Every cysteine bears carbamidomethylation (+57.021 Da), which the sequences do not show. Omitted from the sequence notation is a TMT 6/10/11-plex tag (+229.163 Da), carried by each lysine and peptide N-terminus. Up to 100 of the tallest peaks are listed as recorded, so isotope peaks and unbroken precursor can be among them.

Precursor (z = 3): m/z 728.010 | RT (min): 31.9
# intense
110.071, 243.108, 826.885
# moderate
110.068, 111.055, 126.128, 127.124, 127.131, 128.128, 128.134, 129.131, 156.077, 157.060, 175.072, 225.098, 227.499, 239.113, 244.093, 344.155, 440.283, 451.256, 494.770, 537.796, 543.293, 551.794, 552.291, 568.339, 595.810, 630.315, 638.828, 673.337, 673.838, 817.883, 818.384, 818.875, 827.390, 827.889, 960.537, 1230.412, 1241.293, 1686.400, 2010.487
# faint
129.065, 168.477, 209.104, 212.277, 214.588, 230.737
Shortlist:
- RAQTTNSNSSSSSDVSTHS	0.90
PTMs: only the fixed ones; Monoisotopic mass: 2181.0097 Da; Backbone bonds with an ion: 7 of 18; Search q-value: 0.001; Organism: Homo sapiens; Precursor neutral mass: 2181.008 Da; Order taken from the database: R1-N6, S11-D14, V15-S16, H18-S19
Explained peaks:
- y2, 243.108
- y3, 344.155
- b6^2+, 451.256
- b7^2+, 494.770
- b8^2+, 551.794
- b10^2+, 638.828
- b14^2+, 826.885
- y2-H2O, 225.098
- b2-NH3, 440.283
- b3-NH3, 568.339
- b10-NH3^2+, 630.315
- b11-H2O^2+, 673.337
- b14-H2O^2+, 817.883
- SS-H2O internal, 157.060
- SS internal, 175.072
- TH internal, 239.113
- imm(H), 110.071
- reporter, 126.128
- reporter, 127.124
- reporter, 127.131
- reporter, 128.128
- reporter, 128.134
- reporter, 129.131
- b8^2+ iso1, 552.291
- b11-H2O^2+ iso1, 673.838
- b14-H2O^2+ iso1, 818.384
- b14^2+ iso1, 827.390
- b14^2+ iso2, 827.889

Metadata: The sample is from Homo sapiens. Recorded for this sample: strain: KKU-055; material: biliary tract cancer cells; extract: whole proteome. Peptides were generated by digestion with trypsin. These spectra were measured on Q Exactive.